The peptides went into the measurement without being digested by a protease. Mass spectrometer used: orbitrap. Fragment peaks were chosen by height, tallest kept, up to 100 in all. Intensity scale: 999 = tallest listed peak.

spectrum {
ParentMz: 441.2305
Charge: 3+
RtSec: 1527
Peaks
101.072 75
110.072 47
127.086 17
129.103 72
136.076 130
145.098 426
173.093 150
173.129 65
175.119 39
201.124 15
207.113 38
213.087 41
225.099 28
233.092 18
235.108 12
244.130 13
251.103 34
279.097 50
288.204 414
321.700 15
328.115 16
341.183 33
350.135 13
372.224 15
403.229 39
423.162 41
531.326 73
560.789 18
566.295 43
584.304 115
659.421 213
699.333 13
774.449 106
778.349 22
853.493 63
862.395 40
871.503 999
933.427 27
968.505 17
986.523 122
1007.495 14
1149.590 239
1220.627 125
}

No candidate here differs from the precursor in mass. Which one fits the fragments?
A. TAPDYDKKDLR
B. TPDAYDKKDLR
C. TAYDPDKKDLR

Best fit: C
Matched b and y ion counts: 9 for A, 7 for B and 11 for C.

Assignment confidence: almost certain, 99%
Peak annotations:
y7	871.503
a2	145.098
y2	288.204
y9	1149.590
y5	659.421
b2	173.093
imm. Y	136.076
y10	1220.627
y8	986.523
internal PDKKD	584.304
y6	774.449
y4	531.326
y7-H2O	853.493
internal YD	279.097
y9-H2O(2+)	566.295
internal DP	213.087
y3	403.229
y1	175.119
internal AY-CO	207.113
internal YD-CO	251.103
internal PDK	341.183
internal DPD	328.115
y5-NH3(2+)	321.700
internal DKK	372.224
internal AYD	350.135
internal DK	244.130
internal AY	235.108